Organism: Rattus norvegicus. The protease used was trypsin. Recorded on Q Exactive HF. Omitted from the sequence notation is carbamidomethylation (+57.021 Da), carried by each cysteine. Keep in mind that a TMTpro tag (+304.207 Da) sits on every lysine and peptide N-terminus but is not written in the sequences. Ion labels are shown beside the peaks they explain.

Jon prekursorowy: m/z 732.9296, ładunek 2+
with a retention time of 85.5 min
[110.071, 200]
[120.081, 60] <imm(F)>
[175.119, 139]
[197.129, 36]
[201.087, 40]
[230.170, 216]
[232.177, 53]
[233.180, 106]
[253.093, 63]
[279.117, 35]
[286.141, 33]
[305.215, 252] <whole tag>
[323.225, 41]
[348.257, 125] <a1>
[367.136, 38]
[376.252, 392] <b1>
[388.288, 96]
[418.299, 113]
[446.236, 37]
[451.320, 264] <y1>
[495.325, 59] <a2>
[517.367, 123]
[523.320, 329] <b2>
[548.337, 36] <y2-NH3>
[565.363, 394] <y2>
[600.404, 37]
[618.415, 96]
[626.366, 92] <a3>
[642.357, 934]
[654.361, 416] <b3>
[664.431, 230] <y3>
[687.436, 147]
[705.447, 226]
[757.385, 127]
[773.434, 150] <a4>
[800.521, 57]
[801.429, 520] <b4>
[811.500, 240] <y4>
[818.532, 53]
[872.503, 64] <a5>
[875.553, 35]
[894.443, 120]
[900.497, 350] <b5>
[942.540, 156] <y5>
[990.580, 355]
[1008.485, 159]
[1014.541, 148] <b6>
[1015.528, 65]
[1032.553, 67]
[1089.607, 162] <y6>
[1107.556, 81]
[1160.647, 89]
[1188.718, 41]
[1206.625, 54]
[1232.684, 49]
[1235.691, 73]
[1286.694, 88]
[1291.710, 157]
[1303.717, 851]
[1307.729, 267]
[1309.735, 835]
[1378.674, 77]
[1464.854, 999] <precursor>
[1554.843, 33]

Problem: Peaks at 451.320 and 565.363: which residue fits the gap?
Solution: Gap of 114.043 observed, consistent with residue mass 114.043 for asparagine (N).

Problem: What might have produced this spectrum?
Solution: AFMFVNK
Estimated probability: 99%
Looks chimeric with: LVTSIGDVVNHDPVVGDR, 3+, precursor 732.74. Ions: 175.119 (y1), 446.236 (y4), 517.367 (b2), 618.415 (b3), 642.357 (y6), 705.447 (b4), 757.385 (y7), 818.532 (b5), 875.553 (b6), 894.443 (y8), 990.580 (b7), 1008.485 (y9), 1107.556 (y10), 1188.718 (b9), 1206.625 (y11), 1378.674 (y13), 1554.843 (b12)